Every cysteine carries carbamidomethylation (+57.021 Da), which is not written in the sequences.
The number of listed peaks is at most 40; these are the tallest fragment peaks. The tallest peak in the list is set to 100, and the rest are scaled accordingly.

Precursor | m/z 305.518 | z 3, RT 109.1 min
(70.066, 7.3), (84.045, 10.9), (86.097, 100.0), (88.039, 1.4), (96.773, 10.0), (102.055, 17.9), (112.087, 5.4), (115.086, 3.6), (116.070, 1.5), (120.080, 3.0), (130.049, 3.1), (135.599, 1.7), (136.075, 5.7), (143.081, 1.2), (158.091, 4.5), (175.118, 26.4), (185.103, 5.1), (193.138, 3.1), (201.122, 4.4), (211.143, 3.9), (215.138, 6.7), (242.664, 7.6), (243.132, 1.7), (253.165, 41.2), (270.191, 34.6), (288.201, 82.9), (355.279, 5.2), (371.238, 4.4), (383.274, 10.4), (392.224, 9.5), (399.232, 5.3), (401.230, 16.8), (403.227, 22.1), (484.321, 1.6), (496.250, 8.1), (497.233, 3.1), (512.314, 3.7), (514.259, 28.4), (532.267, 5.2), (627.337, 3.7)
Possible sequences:
1) RLLEDLR, probability 0.50
2) RILEDLR, probability 0.50
These differ only by I and L, which have the same mass.
Fragment assignments (top candidate): [(175.118, "y1"), (288.201, "y2"), (403.227, "y3"), (532.267, "y4"), (270.191, "b2"), (135.599, "b2^2+"), (383.274, "b3"), (512.314, "b4"), (627.337, "b5"), (158.091, "y1-17"), (514.259, "y4-18"), (253.165, "b2-17"), (355.279, "a3"), (484.321, "a4"), (215.138, "int LE-28"), (243.132, "int LE"), (84.045, "imm. E-18"), (86.097, "imm. L/I"), (88.039, "imm. D"), (102.055, "imm. E"), (112.087, "imm. R-17")]

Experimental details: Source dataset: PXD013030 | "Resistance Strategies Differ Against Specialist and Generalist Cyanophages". Experimental condition: organism: Synechococcus; treatment: cyanophage infection. Proteins were subjected to digestion with trypsin. Spectra were acquired by HCD fragmentation; the instrument was Q Exactive.